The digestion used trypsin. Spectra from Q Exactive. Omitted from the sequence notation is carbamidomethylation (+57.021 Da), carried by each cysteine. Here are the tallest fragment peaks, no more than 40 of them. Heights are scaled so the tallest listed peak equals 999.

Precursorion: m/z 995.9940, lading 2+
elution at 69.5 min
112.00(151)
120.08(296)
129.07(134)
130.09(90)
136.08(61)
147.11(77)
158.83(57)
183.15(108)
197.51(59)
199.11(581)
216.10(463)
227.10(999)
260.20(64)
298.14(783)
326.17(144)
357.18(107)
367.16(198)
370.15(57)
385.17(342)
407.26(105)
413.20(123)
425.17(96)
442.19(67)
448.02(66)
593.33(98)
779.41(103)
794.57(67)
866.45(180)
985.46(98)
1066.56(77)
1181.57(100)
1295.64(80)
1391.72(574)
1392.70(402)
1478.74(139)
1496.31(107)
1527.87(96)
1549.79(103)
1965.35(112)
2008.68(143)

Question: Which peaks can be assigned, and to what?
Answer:
147.11 → y1
260.20 → y2
407.26 → y3
593.33 → y5
779.41 → y6
866.45 → y7
1066.56 → y9
1181.57 → y10
1391.72 → y12
1478.74 → y13
1549.79 → y14
216.10 → b2
442.19 → b4
130.09 → y1-NH3
425.17 → b4-NH3
298.14 → int(PEA)
326.17 → int(PID)
385.17 → int(PEAS)
413.20 → int(SPID)
120.08 → F immonium

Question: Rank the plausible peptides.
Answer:
1. TNPEASPIDSISWADFIK - very high

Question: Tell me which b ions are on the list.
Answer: b2 and b4.